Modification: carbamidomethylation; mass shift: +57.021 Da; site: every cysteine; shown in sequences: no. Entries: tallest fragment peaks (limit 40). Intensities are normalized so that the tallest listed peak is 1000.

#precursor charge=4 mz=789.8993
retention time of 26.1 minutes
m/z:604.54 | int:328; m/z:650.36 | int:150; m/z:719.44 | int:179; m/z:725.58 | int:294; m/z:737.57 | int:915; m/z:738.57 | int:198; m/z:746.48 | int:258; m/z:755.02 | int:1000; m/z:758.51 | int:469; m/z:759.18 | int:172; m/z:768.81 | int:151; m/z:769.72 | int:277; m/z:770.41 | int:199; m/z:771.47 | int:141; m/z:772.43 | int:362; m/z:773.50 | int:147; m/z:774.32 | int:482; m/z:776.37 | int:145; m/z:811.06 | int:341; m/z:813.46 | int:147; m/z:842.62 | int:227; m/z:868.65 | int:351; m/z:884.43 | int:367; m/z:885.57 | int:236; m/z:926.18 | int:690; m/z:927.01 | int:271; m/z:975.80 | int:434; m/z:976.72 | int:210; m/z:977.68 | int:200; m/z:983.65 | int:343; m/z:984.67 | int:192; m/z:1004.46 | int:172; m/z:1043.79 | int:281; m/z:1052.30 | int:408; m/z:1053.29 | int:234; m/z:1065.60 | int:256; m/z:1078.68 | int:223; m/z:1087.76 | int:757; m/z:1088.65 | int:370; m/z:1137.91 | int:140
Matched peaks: y10 (1078.68); y14²⁺ (737.57); y15²⁺ (811.06); y16²⁺ (868.65); y17²⁺ (926.18); y18²⁺ (975.80); y19²⁺ (1052.30); y20²⁺ (1087.76); y20³⁺ (725.58); y21³⁺ (758.51); b8 (813.46); b9 (884.43); b12²⁺ (604.54); b15²⁺ (768.81); b16²⁺ (842.62); b10 or b19²⁺ (983.65); b29³⁺ or y29-H2O³⁺ (1004.46); b9 iso1 (885.57)
Likeliest peptide: KVADALTNAVAH[Oxidation]VDDM[Oxidation]PNALSALSDLHAHK, probability 0.35
Neutral mass: 3155.568 Da

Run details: The sample was obtained from Homo sapiens. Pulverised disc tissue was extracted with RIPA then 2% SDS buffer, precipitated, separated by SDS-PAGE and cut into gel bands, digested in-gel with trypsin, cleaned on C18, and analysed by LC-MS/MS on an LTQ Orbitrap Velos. Experimental condition: clinical group: herniated disc. Enzyme used for proteolysis: trypsin. The fragmentation method was CID, and the measurements were made on LTQ Orbitrap Velos. Low-resolution MS/MS; allow 0.5 m/z on fragment masses.